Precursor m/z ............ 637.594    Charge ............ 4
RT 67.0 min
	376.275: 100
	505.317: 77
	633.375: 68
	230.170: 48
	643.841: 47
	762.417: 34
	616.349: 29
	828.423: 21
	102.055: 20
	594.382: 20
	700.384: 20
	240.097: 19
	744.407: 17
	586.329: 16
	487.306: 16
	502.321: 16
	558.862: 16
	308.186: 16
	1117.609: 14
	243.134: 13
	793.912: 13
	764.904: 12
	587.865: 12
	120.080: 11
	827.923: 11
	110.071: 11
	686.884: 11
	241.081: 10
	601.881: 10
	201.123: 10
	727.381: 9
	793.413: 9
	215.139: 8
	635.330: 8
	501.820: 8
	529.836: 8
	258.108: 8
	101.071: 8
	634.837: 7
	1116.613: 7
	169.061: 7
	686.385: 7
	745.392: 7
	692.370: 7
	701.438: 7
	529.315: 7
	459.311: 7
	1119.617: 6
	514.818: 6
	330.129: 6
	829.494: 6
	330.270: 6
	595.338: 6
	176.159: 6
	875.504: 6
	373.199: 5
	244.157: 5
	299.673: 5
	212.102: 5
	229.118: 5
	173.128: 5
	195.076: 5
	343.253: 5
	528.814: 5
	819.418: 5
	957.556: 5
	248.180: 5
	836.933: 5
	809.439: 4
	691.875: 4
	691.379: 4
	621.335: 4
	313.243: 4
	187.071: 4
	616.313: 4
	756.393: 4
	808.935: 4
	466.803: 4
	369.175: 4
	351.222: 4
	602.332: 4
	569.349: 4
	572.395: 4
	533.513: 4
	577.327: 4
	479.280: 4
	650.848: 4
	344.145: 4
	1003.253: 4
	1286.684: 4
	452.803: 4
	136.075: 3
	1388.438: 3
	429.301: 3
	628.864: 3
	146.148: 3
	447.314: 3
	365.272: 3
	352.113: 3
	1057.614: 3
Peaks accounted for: 376.275 [y1], 505.317 [y2], 633.375 [y3], 230.170 [tag ion], 643.841 [b9²⁺], 762.417 [y4], 616.349 [y3-NH3], 828.423 [b13-NH3²⁺], 102.055 [imm. E], 700.384 [b10²⁺], 240.097 [EQ-H2O internal], 744.407 [y4-H2O], 586.329 [b8²⁺], 487.306 [y2-H2O], 308.186 [y3-H2O²⁺], 243.134 [LE internal], 793.912 [b12²⁺ iso1], 764.904 [b11²⁺], 827.923 [b13-H2O²⁺], 201.123 [SL internal], 793.413 [b12²⁺], 215.139 [LE-CO internal], 635.330 [b9-NH3²⁺], 258.108 [EQ internal], 101.071 [imm. Q], 634.837 [b9-H2O²⁺], 169.061 [EG-H2O internal], 745.392 [y4-NH3], 701.438 [b4], 529.315 [b7²⁺ iso1], 459.311 [b2], 330.129 [VDD internal], 829.494 [b5], 875.504 [y5], 373.199 [y4-NH3²⁺], 244.157 [y2-H2O²⁺], 229.118 [DL internal], 173.128 [SL-CO internal], 528.814 [b7²⁺], 957.556 [b6], 836.933 [b13²⁺], 691.875 [b10-NH3²⁺], 691.379 [b10-H2O²⁺], 187.071 [EG internal], 756.393 [b11-NH3²⁺], 351.222 [b4²⁺], 572.395 [b3], 577.327 [b8-H2O²⁺], 479.280 [b6²⁺], 344.145 [DDL internal], 1286.684 [b9]
Match: TK[TMT6plex]LEQQVDDLEGSLEQEK[TMT6plex]
Estimated probability: 0.99
Other candidates: -
Intensity explained: 71%
Precursor neutral mass: 2546.347 Da

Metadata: Sample source (organism): Mus musculus. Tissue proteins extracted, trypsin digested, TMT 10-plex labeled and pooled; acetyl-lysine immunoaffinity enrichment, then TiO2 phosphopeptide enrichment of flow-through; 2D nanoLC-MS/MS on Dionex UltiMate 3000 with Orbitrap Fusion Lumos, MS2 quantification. The digest was prepared with trypsin. Mass spectrometer: Orbitrap Fusion Lumos.